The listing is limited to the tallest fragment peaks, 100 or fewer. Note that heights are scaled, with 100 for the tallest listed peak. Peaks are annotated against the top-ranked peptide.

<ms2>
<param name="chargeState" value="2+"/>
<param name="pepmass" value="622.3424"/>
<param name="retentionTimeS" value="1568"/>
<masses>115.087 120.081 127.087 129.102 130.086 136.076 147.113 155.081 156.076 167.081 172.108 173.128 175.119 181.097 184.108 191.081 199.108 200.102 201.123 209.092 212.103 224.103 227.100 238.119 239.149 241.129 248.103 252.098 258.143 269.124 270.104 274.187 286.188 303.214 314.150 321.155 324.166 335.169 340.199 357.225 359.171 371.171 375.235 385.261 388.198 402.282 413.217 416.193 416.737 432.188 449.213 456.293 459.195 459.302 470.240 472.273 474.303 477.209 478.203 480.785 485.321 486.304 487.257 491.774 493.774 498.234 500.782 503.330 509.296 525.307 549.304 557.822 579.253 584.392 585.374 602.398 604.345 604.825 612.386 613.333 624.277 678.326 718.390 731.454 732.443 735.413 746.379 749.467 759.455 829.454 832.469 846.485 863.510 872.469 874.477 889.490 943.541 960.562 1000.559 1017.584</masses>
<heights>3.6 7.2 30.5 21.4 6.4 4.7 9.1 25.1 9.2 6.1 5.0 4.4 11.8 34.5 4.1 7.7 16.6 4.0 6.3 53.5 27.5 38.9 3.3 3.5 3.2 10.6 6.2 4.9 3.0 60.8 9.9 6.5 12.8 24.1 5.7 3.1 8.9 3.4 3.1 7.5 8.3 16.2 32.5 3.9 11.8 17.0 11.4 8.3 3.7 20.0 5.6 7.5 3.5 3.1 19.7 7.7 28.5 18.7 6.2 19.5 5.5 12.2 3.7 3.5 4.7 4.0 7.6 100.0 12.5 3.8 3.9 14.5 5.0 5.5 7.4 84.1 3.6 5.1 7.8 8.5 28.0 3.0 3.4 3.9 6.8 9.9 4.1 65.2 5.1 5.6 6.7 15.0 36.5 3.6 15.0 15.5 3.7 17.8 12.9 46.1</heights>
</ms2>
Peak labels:
147.113	y1
303.214	y2
402.282	y3
503.330	y4
602.398	y5
749.467	y6
375.235	y6++
863.510	y7
960.562	y8
480.785	y8++
1017.584	y9
509.296	y9++
557.822	y10++
227.100	b2
129.102	y1-H2O
130.086	y1-NH3
286.188	y2-NH3
485.321	y4-H2O
486.304	y4-NH3
584.392	y5-H2O
585.374	y5-NH3
731.454	y6-H2O
732.443	y6-NH3
846.485	y7-NH3
943.541	y8-NH3
472.273	y8-NH3++
1000.559	y9-NH3
500.782	y9-NH3++
549.304	y10-NH3++
209.092	b2-H2O
477.209	b5-H2O
624.277	b6-H2O
199.108	a2
613.333	parent-H2O++
127.087	int PG-CO
155.081	int PG
173.128	int VT-CO
184.108	int PN-CO
201.123	int VT
212.103	int PN
269.124	int GPN
357.225	int TVR
359.171	int PNF
416.193	int GPNF
456.293	int VTVR
120.081	immonium F
Peptide: EPGPNFVTVRK
Confidence in the match: 0.99
PTMs: none
Theoretical neutral mass: 1242.6721 Da
Error: -1.5 ppm
Bonds covered: 10 of 10
Order not shown by the fragments: none

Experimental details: The sample: run type: standard. For these spectra the fragmentation method was HCD. Origin: chemical peptide synthesis.